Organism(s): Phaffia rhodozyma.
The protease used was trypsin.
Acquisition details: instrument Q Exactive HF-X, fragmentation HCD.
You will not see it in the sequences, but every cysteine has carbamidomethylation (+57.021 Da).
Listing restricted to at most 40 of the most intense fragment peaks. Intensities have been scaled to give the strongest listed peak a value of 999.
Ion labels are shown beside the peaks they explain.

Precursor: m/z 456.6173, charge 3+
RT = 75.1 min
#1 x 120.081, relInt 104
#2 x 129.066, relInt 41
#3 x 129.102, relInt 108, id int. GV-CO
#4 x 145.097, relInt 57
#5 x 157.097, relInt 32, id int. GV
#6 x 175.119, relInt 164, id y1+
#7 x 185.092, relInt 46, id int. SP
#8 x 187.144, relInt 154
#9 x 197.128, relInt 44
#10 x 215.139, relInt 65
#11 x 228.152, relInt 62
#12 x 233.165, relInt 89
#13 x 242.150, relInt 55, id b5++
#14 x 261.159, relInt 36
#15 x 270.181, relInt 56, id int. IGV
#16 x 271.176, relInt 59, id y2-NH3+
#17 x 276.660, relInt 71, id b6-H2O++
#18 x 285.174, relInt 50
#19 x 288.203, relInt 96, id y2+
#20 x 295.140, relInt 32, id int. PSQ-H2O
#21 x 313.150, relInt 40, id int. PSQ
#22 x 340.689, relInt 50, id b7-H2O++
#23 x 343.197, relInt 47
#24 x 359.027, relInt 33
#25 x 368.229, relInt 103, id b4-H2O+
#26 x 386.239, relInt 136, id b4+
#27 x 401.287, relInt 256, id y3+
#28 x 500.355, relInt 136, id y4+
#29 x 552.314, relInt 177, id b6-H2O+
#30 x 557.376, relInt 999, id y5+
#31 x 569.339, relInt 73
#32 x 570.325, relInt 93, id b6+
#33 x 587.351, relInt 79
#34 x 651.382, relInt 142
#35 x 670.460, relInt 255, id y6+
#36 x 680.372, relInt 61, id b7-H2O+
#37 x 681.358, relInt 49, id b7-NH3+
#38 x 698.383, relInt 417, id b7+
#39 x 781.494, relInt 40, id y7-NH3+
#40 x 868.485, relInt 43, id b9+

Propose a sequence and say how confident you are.
1. KGLSPSQIGVILR - very high

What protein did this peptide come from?
40s ribosomal protein s13 (A0A0F7SIP2), residues 43 to 55.

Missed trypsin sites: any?
The count is 1, after K1.